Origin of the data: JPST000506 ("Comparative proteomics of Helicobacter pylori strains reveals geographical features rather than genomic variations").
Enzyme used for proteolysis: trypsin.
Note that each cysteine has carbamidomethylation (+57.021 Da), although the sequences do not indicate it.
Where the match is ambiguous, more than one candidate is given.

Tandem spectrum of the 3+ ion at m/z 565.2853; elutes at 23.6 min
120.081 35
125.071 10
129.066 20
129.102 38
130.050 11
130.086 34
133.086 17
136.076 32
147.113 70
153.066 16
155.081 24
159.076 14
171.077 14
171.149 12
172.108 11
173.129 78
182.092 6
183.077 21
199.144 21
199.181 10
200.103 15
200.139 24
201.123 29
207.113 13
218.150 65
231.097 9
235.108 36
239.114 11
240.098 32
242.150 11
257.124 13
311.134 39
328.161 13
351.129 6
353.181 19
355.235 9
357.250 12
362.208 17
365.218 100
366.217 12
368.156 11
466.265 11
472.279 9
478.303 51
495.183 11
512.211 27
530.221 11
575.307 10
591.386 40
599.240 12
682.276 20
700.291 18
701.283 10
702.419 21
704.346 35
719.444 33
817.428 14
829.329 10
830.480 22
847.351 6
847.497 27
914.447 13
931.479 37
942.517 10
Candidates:
1. QAQSDSTEQQLIFAK (firm, 99%)
PTMs: none | Formula: C72H116N20O27 | Calculated monoisotopic mass: 1692.8319 Da | Error: +1.3 ppm | Bonds covered: 10 of 14 | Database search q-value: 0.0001 | Measured neutral mass: 1692.834 Da
Peak assignments: 120.08 Imm-F; 129.10 y(1)-H2O; 130.09 y(1)-NH3; 147.11 y(1); 172.11 a(2); 182.09 b(2)-H2O; 183.08 b(2)-NH3; 200.10 b(2); 200.14 y(2)-H2O; 201.12 y(2)-NH3; 218.15 y(2); 231.10 internal TE; 242.15 internal QL; 257.12 internal QQ; 311.13 b(3)-NH3; 328.16 b(3); 355.24 internal QLI; 365.22 y(3); 478.30 y(4); 512.21 b(5)-H2O; 530.22 b(5); 591.39 y(5); 599.24 b(6)-H2O; 700.29 b(7)-H2O; 702.42 y(6)-NH3; 719.44 y(6); 829.33 b(8)-H2O; 830.48 y(7)-NH3; 847.35 b(8); 847.50 y(7)